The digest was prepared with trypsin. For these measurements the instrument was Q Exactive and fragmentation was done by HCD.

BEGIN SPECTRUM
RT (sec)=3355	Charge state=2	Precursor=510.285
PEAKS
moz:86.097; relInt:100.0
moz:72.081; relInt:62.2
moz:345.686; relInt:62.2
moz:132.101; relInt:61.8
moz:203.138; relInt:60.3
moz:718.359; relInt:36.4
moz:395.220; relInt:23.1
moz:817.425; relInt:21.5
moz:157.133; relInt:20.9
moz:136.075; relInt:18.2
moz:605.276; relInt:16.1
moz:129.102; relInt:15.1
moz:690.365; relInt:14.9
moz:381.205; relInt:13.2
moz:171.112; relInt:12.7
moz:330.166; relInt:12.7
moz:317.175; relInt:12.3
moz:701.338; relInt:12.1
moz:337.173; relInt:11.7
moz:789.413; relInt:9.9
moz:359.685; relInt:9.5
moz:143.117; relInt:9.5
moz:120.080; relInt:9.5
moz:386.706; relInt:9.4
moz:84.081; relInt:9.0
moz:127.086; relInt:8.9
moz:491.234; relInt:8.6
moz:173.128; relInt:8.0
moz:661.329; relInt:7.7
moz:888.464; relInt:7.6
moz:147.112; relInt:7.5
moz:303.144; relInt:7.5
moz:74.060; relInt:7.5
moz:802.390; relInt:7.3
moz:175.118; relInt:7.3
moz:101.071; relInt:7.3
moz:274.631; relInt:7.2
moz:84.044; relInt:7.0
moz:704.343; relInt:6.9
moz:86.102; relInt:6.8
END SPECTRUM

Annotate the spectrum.
132.101 = y1 | 203.138 = y2 | 491.234 = b5 | 605.276 = b6 | 303.144 = b6²⁺ | 718.359 = b7 | 359.685 = b7²⁺ | 817.425 = b8 | 888.464 = b9 | 701.338 = b7-NH3 | 127.086 = a2 | 690.365 = a7 | 143.117 = int VA-CO | 171.112 = int VA | 72.081 = V immonium | 84.044 = Q-NH3 immonium | 86.097 = L/I immonium | 101.071 = Q immonium

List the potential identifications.
GPQAHNIVAI, probability 98%